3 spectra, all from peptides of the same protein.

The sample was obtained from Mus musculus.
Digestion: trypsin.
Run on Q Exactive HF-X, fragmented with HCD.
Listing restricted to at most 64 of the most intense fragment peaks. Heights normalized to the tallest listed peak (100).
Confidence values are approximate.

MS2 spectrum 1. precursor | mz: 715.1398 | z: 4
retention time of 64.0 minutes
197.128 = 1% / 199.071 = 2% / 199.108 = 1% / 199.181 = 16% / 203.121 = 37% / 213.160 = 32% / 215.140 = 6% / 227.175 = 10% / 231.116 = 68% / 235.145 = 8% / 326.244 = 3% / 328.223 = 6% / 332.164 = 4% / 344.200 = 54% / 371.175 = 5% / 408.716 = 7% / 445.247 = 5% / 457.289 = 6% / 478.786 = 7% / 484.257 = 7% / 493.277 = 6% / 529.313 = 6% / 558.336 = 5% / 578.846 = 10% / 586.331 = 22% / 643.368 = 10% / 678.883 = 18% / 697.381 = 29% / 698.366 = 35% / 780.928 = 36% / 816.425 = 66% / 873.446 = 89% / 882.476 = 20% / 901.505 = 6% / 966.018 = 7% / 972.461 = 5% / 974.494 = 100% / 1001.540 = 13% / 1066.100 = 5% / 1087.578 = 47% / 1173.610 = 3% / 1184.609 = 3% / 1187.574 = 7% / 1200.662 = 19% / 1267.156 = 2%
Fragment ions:
  478.786 y9++
  529.313 y10++ +T
  578.846 y11++ +V
  643.368 y12++ +E
  678.883 y13++ +A
  780.928 y15++ +GF
  901.505 y17++ +QL
  966.018 y18++ +E
  1001.540 y19++ +A
  1173.610 y22++ +SEK
  882.476 y25+++ +IGE
  213.160 b2 +VL
  326.244 b3 +I
  1184.609 b11
Top candidate: VLIGESEKAEQLGFAEVTPVTGASLRR - 0.99
Probably mixed in: MVIITGPPEAQFK (2+), giving b2 231.116, b3 344.200, y4 493.277, b5 558.336, y7 816.425, y8 873.446, y9 974.494, y10 1087.578, y11 1200.662

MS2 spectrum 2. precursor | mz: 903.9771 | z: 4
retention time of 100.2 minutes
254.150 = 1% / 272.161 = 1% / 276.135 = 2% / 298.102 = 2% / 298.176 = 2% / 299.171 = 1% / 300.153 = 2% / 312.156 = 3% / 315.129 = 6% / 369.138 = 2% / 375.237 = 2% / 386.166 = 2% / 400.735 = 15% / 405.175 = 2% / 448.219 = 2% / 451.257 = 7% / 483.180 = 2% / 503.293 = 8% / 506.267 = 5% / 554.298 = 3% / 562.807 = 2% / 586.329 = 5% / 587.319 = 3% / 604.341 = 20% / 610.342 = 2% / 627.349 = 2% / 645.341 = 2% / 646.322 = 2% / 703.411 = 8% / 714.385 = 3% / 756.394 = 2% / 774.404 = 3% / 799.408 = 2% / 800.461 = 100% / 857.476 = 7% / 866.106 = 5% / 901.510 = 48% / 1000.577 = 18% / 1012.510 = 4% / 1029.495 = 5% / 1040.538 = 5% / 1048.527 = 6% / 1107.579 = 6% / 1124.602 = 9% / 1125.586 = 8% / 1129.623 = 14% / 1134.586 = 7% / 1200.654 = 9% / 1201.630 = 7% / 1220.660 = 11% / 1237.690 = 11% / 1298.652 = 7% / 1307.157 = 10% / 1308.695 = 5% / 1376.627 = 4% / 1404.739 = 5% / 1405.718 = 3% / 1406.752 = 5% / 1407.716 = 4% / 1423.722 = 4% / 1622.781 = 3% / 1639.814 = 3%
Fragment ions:
  375.237 y3 +SLR
  503.293 y5 +GA
  604.341 y6 +T
  703.411 y7 +V
  800.461 y8 +P
  400.735 y8++
  901.510 y9 +T
  451.257 y9++
  1000.577 y10 +V
  1129.623 y11 +E
  1200.654 y12 +A
  1404.739 y14 +GF
  315.129 b3 +QDA
  386.166 b4 +A
  506.267 b10++
  1124.602 b11 +L
  562.807 b11++
  1237.690 b12 +I
  1639.814 b16
  1048.527 b20++
  1307.157 b25++
  586.329 y6-H2O
  587.319 y6-NH3
  298.102 b3-NH3
  369.138 b4-NH3
  483.180 b5-H2O
  448.219 b9-NH3++
  1107.579 b11-NH3
  554.298 b11-NH3++
  1220.660 b12-NH3
  610.342 b12-H2O++
  1622.781 b16-NH3
  1298.652 b25-NH3++
  254.150 internal ASL-H2O
  272.161 internal ASL
  276.135 internal GFA
  298.176 internal VTP
  299.171 internal QLG
  300.153 internal IGE
  405.175 internal GFAE
Top candidate: QDAADAALRVLIGESEKAEQLGFAEVTPVTGASLR - 0.99

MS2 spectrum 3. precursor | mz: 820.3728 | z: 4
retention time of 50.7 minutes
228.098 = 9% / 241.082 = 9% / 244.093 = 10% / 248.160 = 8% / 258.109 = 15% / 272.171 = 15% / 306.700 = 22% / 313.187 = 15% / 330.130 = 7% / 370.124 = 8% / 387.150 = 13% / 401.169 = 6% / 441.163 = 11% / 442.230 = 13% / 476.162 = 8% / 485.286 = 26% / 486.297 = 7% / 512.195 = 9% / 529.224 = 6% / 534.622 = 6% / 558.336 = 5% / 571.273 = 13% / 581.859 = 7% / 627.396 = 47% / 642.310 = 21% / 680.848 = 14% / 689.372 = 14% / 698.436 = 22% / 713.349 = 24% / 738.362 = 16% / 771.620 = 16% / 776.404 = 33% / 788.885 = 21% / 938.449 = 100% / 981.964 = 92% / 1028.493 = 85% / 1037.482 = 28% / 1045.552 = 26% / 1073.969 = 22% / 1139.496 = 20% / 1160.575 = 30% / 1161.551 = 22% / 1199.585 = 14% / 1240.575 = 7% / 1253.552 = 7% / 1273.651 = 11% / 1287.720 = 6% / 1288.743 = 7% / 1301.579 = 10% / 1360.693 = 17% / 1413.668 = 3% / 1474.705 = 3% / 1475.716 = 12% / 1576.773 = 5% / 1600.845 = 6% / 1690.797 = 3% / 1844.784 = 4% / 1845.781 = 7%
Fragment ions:
  627.396 y5
  698.436 y6 +A
  1045.552 y9 +ESM
  1160.575 y10 +D
  1273.651 y11 +L
  1360.693 y12 +S
  680.848 y12++
  1475.716 y13 +D
  738.362 y13++
  1576.773 y14 +T
  788.885 y14++
  1690.797 y15 +N
  938.449 y18++ +GGA
  981.964 y19++ +S
  313.187 b3 +ALQ
  442.230 b4 +E
  571.273 b5 +E
  642.310 b6 +A
  713.349 b7 +A
  1037.482 y20-NH3++
  244.093 internal DQ
  258.109 internal QE
  330.130 internal EEA
  387.150 internal QEE
  401.169 internal EEAA
Top candidate: ALQEEAASSADDQSGGANTDSLDESMAPNKIR - 0.99

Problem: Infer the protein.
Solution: Double-stranded RNA-specific adenosine deaminase (Adar, Q99MU3).

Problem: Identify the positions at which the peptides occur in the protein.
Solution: ALQEEAASSADDQSGGANTDSLDESMAPNKIR (632-663), QDAADAALRVLIGESEKAEQLGFAEVTPVTGASLR (731-765), VLIGESEKAEQLGFAEVTPVTGASLRR (740-766).

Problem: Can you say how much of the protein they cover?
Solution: Sequence coverage is 6% (68 of 1178 residues).